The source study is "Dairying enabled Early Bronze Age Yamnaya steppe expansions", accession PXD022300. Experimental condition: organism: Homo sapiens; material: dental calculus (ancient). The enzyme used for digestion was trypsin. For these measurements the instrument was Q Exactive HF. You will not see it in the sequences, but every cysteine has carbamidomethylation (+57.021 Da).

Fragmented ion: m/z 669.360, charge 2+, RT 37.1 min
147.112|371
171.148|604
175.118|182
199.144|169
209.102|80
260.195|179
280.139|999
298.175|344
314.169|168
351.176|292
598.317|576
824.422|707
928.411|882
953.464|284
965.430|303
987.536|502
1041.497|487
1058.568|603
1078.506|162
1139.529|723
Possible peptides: {"AAHAN[Deamidated]AEDLALIK": "leaning"}
Measured neutral mass: 1336.705 Da
Peak annotations:
147.11: y1 +K
260.20: y2 +I
987.54: y9
1058.57: y10 +A
598.32: y11^2 +H
280.14: b3 +AAH
351.18: b4 +A
965.43: b10
1078.51: b11 +L
209.10: internal AH